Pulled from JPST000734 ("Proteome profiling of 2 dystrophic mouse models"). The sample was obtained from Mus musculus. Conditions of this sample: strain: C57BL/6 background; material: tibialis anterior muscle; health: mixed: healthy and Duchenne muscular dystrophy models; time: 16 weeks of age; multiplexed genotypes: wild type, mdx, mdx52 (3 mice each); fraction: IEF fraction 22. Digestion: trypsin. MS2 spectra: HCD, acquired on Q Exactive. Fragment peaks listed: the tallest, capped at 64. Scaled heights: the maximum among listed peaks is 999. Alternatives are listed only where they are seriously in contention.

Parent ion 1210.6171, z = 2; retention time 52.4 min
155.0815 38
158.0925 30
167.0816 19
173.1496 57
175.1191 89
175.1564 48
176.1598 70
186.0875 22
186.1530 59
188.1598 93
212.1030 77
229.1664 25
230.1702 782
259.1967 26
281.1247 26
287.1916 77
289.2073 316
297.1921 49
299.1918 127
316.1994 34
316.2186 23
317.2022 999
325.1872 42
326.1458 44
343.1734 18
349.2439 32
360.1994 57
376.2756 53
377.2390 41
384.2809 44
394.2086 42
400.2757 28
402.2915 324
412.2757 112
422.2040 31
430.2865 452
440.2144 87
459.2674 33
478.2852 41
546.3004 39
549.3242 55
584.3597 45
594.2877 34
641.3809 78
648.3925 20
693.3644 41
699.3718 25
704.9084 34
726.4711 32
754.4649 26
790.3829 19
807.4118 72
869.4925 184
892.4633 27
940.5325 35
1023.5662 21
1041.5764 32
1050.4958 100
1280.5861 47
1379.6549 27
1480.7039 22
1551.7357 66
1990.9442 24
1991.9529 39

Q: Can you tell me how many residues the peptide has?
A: Length: 22 residues.

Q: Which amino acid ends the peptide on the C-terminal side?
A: The residue is arginine (R).

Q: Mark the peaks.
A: y1 = 175.1191; y3 = 360.1994; y4 = 459.2674; y5 = 546.3004; y6 = 693.3644; y7 = 807.4118; y10 = 1050.4958; y12 = 1280.5861; y13 = 1379.6549; y14 = 1480.7039; y15 = 1551.7357; y20 = 1990.9442; b1 = 317.2022; b2 = 430.2865; b4 = 584.3597; b5 = 641.3809; b6 = 754.4649; b7 = 869.4925; b8 = 940.5325; b9 = 1041.5764; y1-NH3 = 158.0925; y3-NH3 = 343.1734; y7-NH3 = 790.3829; b2-H2O = 412.2757; b9-H2O = 1023.5662; a1 = 289.2073; a2 = 402.2915; a6 = 726.4711; int PG = 155.0815; int GQ = 186.0875; int PGG = 212.1030; int LPGG = 325.1872; int PGGLD = 440.2144; cleaved tag = 230.1702; y20 13C = 1991.9529

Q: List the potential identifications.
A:
#1 [TMT6plex]-SLPGGLDATVTEGGENFSVGQR, 99%